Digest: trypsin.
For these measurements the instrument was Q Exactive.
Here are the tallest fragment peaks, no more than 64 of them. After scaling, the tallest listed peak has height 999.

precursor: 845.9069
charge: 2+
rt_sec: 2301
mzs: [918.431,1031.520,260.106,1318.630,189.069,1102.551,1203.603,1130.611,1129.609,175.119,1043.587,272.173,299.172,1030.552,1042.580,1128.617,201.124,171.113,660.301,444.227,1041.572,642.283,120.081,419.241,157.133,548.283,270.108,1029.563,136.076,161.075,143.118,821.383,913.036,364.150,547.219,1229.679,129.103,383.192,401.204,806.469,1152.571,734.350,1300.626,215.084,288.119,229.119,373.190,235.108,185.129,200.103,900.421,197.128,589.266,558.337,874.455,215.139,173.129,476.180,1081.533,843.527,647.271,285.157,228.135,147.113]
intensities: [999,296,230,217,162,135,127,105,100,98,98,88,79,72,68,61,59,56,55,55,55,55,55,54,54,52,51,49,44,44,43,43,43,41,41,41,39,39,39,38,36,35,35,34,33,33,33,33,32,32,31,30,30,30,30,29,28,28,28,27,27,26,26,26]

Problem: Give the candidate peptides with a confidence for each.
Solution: GMAIDTALPSGEEFPR (0.99)

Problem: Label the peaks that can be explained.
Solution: 918.431 [y8+], 1031.520 [y9+], 260.106 [b3+], 1318.630 [y12+], 189.069 [b2+], 1102.551 [y10+], 1203.603 [y11+], 175.119 [y1+], 272.173 [y2+], 201.124 [internal ID-CO], 660.301 [b7+], 120.081 [immonium F], 419.241 [y3+], 157.133 [internal AI-CO], 548.283 [y4+], 270.108 [internal DTA-H2O], 161.075 [a2+], 821.383 [y7+], 401.204 [internal AIDT], 734.350 [y6+], 1300.626 [y12-H2O+], 288.119 [internal DTA], 229.119 [internal ID], 373.190 [b4+], 185.129 [internal AI], 900.421 [y8-H2O+], 589.266 [b6+], 647.271 [internal PSGEEF]

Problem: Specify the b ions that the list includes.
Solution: b2, b3, b4, b6 and b7.